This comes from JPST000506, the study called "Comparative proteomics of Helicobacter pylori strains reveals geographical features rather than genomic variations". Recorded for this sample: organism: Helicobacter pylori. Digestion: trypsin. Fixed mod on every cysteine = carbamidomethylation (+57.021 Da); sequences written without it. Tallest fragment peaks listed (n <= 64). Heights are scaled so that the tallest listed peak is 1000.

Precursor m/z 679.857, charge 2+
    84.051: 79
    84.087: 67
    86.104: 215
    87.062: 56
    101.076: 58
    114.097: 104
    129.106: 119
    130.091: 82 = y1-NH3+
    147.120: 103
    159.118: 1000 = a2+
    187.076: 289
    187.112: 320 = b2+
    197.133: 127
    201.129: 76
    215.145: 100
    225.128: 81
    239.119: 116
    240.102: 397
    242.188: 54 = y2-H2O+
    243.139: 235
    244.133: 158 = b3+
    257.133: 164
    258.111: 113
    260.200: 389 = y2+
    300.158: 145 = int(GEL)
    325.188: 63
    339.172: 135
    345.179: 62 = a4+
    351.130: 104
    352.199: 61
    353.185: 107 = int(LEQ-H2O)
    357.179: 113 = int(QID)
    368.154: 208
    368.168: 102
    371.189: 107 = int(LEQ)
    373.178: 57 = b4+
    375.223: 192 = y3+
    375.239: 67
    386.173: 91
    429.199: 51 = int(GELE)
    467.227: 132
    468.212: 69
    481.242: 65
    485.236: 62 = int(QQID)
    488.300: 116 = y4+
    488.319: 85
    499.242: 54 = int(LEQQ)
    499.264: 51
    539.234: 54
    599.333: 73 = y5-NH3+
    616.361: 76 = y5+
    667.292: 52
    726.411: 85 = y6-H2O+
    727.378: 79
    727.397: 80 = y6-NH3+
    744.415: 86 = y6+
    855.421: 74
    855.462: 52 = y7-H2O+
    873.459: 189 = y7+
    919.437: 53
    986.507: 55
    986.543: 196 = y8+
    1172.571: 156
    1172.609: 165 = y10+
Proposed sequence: SVGELEQQIDLK 99%
Modified residues: none | Molecular formula: C58H99N15O22 | Bond coverage: 9 of 11 | Protein match: Serine--tRNA ligase (serS, P56458) | Protein's organism: Helicobacter pylori | Neutral mass: 1357.699 Da